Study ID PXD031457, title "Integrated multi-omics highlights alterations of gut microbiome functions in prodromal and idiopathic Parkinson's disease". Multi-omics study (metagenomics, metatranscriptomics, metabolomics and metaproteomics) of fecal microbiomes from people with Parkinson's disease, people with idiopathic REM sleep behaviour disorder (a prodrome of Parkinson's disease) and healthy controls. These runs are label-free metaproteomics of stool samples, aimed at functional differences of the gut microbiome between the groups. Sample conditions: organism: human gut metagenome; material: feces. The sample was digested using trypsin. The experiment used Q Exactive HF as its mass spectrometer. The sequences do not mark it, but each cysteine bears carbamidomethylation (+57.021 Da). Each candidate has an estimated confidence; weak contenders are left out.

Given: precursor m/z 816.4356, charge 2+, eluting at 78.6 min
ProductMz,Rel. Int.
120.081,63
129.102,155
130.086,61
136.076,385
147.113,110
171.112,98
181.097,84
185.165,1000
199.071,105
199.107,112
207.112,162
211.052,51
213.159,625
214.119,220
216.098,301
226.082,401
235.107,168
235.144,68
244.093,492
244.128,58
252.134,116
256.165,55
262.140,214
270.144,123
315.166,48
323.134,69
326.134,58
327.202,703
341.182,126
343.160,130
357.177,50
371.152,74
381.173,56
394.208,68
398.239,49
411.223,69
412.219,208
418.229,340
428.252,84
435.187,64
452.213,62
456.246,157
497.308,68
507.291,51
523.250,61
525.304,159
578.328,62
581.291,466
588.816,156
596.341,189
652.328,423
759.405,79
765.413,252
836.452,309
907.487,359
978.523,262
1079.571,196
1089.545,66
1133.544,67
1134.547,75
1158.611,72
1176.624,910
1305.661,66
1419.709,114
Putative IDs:
1. IVNEPTAAALAYGVDK - 0.99
Formula: C73H118N18O24
Precursor error: +0.0 ppm
Bond coverage: 13 of 15
Measured neutral mass: 1630.857 Da
Residues whose order the peaks leave open: I1-V2, G13-V14
Matched peaks: y1 147.113, y2 262.140, y4 418.229, y5 581.291, y6 652.328, y7 765.413, y8 836.452, y9 907.487, y10 978.523, y11 1079.571, y12 1176.624, y12²⁺ 588.816, y13 1305.661, y14 1419.709, b2 213.159, b3 327.202, b4 456.246, y1-H2O 129.102, y1-NH3 130.086, y2-H2O 244.128, y12-H2O 1158.611, a2 185.165, a4 428.252, int(PT-CO) 171.112, int(PT-H2O) 181.097, int(PT) 199.107, int(AY-CO) 207.112, int(VN) 214.119, int(NE-CO) 216.098, int(NE-H2O) 226.082, int(AY) 235.107, int(NE) 244.093, int(PTA-H2O) 252.134, int(AAL) 256.165, int(PTA) 270.144, int(TAAA) 315.166, int(PTAA) 341.182, int(VNE) 343.160, int(PTAAA) 412.219, int(YGVD) 435.187, int(PTAAAL) 525.304, Imm-Y 136.076